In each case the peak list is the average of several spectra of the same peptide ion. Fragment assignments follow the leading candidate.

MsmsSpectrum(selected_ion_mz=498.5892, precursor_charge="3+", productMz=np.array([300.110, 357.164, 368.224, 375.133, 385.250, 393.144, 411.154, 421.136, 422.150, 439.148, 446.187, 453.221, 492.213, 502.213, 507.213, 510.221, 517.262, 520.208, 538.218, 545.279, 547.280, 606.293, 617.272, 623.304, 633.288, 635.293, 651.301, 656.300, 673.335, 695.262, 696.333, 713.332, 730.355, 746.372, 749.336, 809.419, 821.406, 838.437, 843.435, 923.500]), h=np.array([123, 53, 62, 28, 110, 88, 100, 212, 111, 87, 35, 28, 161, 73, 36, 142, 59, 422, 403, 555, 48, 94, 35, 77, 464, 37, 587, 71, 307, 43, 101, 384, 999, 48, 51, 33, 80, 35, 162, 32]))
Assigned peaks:
357.164	y6-NH3²⁺
368.224	y3-NH3
385.250	y3
411.154	a4
421.136	b4-H2O
439.148	b4
502.213	int(GQC(cam)R)
510.221	a5
520.208	b5-H2O
538.218	b5
545.279	y4
623.304	a6
651.301	b6
673.335	y5
713.332	y6-NH3
730.355	y6
746.372	b7-H2O
821.406	b8
843.435	y7
Peptide: EGDHVIIGQC(cam)RPL, probability 0.99
Chemical formula: C63H104N20O20S
Share of listed intensity explained: 74%
Source protein: Small ribosomal subunit protein uS17 (RPS11, P25460)

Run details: Species of origin: Zea mays. Which fragmentation method? CID.